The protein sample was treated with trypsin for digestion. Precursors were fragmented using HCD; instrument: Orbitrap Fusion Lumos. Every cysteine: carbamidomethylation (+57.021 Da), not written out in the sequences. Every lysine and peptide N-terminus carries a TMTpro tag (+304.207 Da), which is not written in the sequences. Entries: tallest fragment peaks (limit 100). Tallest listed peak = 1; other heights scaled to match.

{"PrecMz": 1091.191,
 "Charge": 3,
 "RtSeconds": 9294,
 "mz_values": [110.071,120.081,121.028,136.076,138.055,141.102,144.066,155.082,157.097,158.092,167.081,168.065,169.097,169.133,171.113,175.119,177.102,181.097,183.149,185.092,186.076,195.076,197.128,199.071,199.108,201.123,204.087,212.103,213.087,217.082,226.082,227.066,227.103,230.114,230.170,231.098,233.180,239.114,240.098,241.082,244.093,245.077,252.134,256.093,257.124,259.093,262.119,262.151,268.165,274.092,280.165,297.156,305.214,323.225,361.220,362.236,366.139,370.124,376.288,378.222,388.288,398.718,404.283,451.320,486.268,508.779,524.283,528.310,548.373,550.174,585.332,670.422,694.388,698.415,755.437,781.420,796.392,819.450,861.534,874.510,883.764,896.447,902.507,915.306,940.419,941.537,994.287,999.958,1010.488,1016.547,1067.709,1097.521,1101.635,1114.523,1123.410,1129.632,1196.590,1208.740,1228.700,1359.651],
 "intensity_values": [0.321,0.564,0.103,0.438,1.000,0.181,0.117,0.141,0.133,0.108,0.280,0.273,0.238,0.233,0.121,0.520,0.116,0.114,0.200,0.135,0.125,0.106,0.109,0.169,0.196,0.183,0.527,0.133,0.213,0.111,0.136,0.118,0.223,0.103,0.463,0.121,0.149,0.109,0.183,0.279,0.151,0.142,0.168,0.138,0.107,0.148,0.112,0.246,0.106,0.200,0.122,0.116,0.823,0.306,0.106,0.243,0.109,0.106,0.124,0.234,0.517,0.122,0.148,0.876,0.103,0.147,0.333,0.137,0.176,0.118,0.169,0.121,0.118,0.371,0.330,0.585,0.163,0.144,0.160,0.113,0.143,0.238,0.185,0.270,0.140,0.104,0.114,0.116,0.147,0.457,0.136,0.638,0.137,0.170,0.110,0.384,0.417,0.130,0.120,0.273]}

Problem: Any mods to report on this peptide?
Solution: Yes, the peptide is modified: phosphorylation on S3.

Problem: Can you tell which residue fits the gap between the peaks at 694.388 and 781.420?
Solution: The spacing comes out at 87.032. That corresponds to serine (S), residue mass 87.032.

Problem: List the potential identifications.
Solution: GPS[+79.9663]GLGFNIVGGTDQQYVSNDSGIYVSR
Posterior probability: 0.99
Alternatives: none found

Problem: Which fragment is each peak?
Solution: 120.081 immonium F; 136.076 immonium Y; 158.092 y(1)-NH3; 175.119 y(1); 262.151 y(2); 305.214 whole tag; 361.220 y(3); 362.236 b(1); 524.283 y(4); 528.310 b(3)-H3PO4; 585.332 b(4)-H3PO4; 694.388 y(6); 698.415 b(5)-H3PO4; 755.437 b(6)-H3PO4; 781.420 y(7); 796.392 b(5); 896.447 y(8); 902.507 b(7)-H3PO4; 1010.488 y(9); 1016.547 b(8)-H3PO4; 1097.521 y(10); 1114.523 b(8); 1129.632 b(9)-H3PO4; 1196.590 y(11); 1228.700 b(10)-H3PO4; 1359.651 y(12)

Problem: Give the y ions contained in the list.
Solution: y1, y2, y3, y4, y6, y7, y8, y9, y10, y11 and y12.